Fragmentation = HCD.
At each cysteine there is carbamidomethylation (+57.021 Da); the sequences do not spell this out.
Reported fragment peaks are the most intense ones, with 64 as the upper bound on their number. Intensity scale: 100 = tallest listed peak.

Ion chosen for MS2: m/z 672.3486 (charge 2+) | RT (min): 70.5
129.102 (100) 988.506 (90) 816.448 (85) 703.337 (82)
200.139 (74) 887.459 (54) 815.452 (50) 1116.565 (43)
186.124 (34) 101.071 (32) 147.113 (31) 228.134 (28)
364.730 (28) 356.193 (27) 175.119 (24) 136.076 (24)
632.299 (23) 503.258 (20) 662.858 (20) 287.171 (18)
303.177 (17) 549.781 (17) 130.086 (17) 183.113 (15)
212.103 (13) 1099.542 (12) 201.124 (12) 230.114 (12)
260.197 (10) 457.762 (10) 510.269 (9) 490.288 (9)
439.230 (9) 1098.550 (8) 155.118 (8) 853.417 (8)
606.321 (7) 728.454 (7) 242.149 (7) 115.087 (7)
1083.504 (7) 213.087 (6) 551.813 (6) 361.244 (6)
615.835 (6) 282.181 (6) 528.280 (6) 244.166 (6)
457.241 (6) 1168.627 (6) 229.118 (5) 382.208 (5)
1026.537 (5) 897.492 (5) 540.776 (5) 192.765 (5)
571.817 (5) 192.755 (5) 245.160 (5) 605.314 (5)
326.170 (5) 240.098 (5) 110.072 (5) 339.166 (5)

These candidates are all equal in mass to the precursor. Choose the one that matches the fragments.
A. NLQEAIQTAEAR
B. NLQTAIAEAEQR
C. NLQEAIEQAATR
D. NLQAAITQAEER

Answer: B

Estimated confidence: almost certain
Marked peaks: {"imm. Q": 101.071, "y1": 175.119, "a2": 200.139, "internal-QT-18": 212.103, "b2": 228.134, "internal-QT": 230.114, "internal-LQ": 242.149, "y2": 303.177, "b3-17": 339.166, "b3": 356.193, "b4-18": 439.230, "b4": 457.241, "y4": 503.258, "b5-18": 510.269, "b5": 528.280, "y10-18(2+)": 549.781, "y11-18(2+)": 606.321, "y5": 632.299, "y6": 703.337, "y8": 887.459, "y9": 988.506, "y10-18": 1098.550, "y10-17": 1099.542, "y10": 1116.565}